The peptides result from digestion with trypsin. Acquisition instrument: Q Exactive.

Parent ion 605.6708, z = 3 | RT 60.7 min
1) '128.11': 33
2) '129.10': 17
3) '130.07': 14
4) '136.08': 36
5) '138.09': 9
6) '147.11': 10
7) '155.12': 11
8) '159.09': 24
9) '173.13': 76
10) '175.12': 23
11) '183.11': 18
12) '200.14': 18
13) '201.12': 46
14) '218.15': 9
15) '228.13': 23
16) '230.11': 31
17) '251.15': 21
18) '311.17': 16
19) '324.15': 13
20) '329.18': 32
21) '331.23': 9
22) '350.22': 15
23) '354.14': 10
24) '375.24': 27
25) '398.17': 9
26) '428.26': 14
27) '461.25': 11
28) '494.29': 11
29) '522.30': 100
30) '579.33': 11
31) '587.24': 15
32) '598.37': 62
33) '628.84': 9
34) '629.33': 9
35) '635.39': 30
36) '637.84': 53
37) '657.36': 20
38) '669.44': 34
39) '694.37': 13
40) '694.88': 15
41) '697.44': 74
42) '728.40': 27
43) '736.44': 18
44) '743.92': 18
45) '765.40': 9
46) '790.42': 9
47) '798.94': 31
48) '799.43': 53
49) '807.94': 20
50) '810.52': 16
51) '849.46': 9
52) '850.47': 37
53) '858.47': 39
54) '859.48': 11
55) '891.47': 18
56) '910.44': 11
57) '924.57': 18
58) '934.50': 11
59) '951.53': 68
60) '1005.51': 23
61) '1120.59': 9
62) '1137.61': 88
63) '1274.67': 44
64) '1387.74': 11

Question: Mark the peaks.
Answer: 175.12 -> y1 | 375.24 -> y3 | 522.30 -> y4 | 635.39 -> y5 | 736.44 -> y6 | 850.47 -> y7 | 951.53 -> y8 | 1137.61 -> y9 | 1274.67 -> y10 | 637.84 -> y10²⁺ | 1387.74 -> y11 | 694.37 -> y11²⁺ | 743.92 -> y12²⁺ | 807.94 -> y13²⁺ | 858.47 -> y14²⁺ | 201.12 -> b2 | 329.18 -> b3 | 428.26 -> b4 | 934.50 -> y8-NH3 | 1120.59 -> y9-NH3 | 628.84 -> y10-H2O²⁺ | 629.33 -> y10-NH3²⁺ | 798.94 -> y13-H2O²⁺ | 799.43 -> y13-NH3²⁺ | 849.46 -> y14-H2O²⁺ | 183.11 -> b2-H2O | 311.17 -> b3-H2O | 173.13 -> a2 | 200.14 -> QV-CO internal | 228.13 -> QV internal | 230.11 -> TQ internal | 251.15 -> IH internal | 324.15 -> HW internal | 350.22 -> VIH internal | 159.09 -> imm W | 694.88 -> y11²⁺ 13C

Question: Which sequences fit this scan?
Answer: VTQVIHWTNTLFSIR (prob. 99%)

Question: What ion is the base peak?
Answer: It is y4 at m/z 522.30: the last 4 residues (FSIR), charge 1+.

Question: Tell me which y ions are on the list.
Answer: y1, y3, y4, y5, y6, y7, y8, y9, y10, y11, y12, y13 and y14.

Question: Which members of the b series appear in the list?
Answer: b2, b3 and b4.